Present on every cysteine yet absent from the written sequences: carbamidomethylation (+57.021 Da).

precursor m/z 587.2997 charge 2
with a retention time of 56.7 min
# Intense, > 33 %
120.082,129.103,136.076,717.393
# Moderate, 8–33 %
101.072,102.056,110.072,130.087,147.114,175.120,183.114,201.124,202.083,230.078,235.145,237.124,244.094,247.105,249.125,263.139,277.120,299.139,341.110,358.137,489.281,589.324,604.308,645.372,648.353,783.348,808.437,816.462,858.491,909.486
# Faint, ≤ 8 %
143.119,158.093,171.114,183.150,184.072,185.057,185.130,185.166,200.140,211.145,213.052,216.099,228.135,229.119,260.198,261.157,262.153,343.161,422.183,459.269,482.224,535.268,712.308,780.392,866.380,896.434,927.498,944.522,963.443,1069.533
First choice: NDQVLDNLSR, 99%
Calculated mass: 1172.5786 Da; Error: +5.3 ppm; Matched intensity: 31%; Backbone bonds with an ion: 7 of 9; Residues the ladder does not order: N1-D2, N7-L8
Ions assigned: {"y6": 717.393, "b3": 358.137, "b2": 230.078, "y7": 816.462, "Imm-Q": 101.072, "y4": 489.281, "y5": 604.308, "y1": 175.120, "a2": 202.083, "b3-NH3": 341.110, "y8": 944.522, "y2": 262.153, "b2-NH3": 213.052, "y1-NH3": 158.093, "internal DQV": 343.161, "y8-NH3": 927.498}

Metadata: The sample under study is from Candida albicans. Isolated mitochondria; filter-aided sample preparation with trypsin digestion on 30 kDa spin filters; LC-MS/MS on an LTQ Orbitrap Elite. Recorded for this sample: material: isolated mitochondria; extract: FASP trypsin digest. Digested with trypsin. Fragmentation by HCD; spectra measured on LTQ Orbitrap Elite.